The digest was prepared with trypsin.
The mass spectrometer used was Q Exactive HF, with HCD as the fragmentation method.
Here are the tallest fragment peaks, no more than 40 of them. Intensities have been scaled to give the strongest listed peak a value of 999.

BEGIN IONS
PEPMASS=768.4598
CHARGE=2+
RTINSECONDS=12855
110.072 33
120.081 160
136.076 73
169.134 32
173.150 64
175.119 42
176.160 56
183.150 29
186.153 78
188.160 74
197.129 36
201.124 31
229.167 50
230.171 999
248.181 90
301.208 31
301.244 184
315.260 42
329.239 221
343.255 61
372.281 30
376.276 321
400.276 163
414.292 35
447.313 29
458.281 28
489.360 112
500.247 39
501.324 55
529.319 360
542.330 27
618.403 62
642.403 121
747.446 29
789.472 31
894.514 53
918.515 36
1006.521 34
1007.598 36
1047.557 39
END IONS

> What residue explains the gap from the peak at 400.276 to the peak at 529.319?
The gap equals 129.043 and corresponds to glutamate (E), which has a residue mass of 129.043.

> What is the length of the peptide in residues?
Length: 9 residues.

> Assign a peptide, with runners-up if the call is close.
- [TMT6plex]-VAELFEELK[TMT6plex] (confidence 99%)

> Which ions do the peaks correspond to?
376.276 → y1
489.360 → y2
618.403 → y3
747.446 → y4
894.514 → y5
1007.598 → y6
329.239 → b1
400.276 → b2
529.319 → b3
642.403 → b4
789.472 → b5
918.515 → b6
1047.557 → b7
301.244 → a1
372.281 → a2
501.324 → a3
120.081 → imm F
230.171 → tag ion

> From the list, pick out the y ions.
y1, y2, y3, y4, y5 and y6.

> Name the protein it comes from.
Uncharacterized protein (EHUX00137_LOCUS48410, A0A6S9V5L9), residues 33 to 41.

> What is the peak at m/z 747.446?
m/z 747.446 is y4: the last 4 residues (EELK), charge 1+.

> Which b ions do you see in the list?
b1, b2, b3, b4, b5, b6 and b7.